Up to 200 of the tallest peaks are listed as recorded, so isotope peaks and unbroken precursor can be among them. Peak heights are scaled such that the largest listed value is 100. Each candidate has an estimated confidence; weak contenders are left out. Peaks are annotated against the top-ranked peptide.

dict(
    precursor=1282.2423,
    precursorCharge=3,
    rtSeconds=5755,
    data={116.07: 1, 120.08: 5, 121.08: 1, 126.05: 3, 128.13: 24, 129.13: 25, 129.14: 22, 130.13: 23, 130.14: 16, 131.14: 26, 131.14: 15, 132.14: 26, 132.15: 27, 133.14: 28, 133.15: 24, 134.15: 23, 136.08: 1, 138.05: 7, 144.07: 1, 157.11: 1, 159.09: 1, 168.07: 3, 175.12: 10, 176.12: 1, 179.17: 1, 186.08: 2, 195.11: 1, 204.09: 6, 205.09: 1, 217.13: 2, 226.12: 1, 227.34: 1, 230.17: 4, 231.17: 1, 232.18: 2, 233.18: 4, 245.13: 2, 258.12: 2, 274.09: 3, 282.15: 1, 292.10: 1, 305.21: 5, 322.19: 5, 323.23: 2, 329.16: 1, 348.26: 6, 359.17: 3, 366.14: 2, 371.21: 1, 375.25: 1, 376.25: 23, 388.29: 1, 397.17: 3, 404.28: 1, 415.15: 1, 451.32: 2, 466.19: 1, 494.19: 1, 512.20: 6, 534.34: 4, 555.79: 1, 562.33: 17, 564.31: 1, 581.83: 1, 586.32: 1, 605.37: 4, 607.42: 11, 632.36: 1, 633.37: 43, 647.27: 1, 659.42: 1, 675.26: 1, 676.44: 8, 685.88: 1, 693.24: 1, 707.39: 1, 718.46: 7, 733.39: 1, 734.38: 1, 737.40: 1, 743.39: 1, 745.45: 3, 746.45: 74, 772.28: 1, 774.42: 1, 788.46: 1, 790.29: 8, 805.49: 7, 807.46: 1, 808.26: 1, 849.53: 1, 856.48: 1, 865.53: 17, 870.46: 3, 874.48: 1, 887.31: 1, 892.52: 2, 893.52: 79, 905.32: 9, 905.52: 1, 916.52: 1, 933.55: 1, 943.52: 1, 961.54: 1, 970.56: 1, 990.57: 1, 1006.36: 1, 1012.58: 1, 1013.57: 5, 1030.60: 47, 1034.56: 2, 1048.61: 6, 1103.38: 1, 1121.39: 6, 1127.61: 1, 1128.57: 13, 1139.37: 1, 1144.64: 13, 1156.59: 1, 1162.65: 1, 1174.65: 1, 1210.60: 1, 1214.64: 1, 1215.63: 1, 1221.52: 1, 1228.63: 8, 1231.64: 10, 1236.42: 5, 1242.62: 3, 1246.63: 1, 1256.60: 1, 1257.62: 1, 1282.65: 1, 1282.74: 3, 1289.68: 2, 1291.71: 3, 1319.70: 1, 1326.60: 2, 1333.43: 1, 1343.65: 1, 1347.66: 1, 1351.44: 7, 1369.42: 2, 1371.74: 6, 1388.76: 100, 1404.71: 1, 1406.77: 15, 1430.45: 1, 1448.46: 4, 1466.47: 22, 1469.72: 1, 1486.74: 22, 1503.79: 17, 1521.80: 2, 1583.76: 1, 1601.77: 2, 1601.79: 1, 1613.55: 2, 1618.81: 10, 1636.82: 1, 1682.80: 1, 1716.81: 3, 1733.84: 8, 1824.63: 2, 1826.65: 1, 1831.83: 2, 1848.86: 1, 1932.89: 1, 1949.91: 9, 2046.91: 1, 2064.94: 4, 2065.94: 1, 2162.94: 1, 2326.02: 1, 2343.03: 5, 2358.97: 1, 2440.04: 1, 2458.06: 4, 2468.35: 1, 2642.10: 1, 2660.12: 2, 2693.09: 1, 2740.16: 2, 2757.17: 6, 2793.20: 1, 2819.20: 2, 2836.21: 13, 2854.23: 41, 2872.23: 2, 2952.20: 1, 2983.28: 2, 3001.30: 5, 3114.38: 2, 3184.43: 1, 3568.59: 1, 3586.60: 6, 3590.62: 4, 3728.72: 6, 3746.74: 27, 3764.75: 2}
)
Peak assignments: y1 +R at 175.12, y2 +K[TMTpro] at 607.42, y3 +S[Phospho] at 774.42, y6 +PQE at 1128.57, y7 +N at 1242.62, y9 +PF at 1486.74, y10 +D at 1601.77, y12 +DD at 1831.83, y15 +DTD at 2162.94, y22 at 2952.20, b1 +[TMTpro]-A at 376.25, b2 +W at 562.33, b3 +A at 633.37, b4 +L at 746.45, b5 +F at 893.52, b6 +P at 990.57, b8 +PS at 1174.65, b9 +D at 1289.68, b10 +D at 1404.71, b12 +YD at 1682.80, b18 at 2358.97, y1-H2O at 157.11, y3-H3PO4 at 676.44, y4-H3PO4 at 805.49, y5-H3PO4 at 933.55, y6-H3PO4 at 1030.60, y6-H2O++ at 555.79, y7-H3PO4 at 1144.64, y8-H3PO4 at 1291.71, y9-H3PO4 at 1388.76, y9-NH3 at 1469.72, y10-H3PO4 at 1503.79, y10-H2O at 1583.76, y11-H3PO4 at 1618.81, y12-H3PO4 at 1733.84, y13-H3PO4 at 1848.86, y14-H3PO4 at 1949.91, y15-H3PO4 at 2064.94, y17-H3PO4 at 2343.03, y18-H3PO4 at 2458.06, y20-H3PO4 at 2660.12, y21-H3PO4 at 2757.17, y22-H3PO4 at 2854.23, y23-H3PO4 at 3001.30, y24-H3PO4 at 3114.38, a1 at 348.26, a2 at 534.34, a3 at 605.37, a4 at 718.46, a5 at 865.53, int(PP) at 195.11, int(FP-CO) at 217.13, int(PQ) at 226.12, int(FP) at 245.13, int(WA) at 258.12, int(PPS) at 282.15, int(PFN) at 359.17, int(WAL) at 371.21, int(PPSD) at 397.17, int(PSDD) at 415.15, int(PPSDD) at 512.20, int(PPSDDY) at 675.26, int(PSDDYD) at 693.24, immonium F at 120.08, immonium Y at 136.08, immonium W at 159.09, whole tag at 305.21, tag reporter at 128.13, tag reporter at 129.13, tag reporter at 129.14, tag reporter at 130.13, tag reporter at 130.14, tag reporter at 131.14, tag reporter at 131.14, tag reporter at 132.14, tag reporter at 132.15, tag reporter at 133.14, tag reporter at 133.15, tag reporter at 134.15, immonium F isotope at 121.08, y1 isotope at 176.12, y15-H3PO4 isotope at 2065.94
Peptide matches: {"[TMTpro]-AWALFPPSDDYDDTDDDDPFNPQES[Phospho]K[TMTpro]R": 0.99}
Elemental formula: C154[13C]14H241N36[15N]4O61P | Precursor mass error: -0.6 ppm | Protein's organism: Rattus norvegicus

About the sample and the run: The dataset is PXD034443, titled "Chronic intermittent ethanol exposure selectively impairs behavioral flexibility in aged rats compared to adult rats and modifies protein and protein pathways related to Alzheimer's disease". This sample is of Rattus norvegicus origin. Experimental condition: material: hippocampus; time: aged (70 weeks old at start); tmt mix: ethanol gavage and water gavage rats; fraction: 20. Digestion was done with trypsin. Source instrument: Q Exactive HF.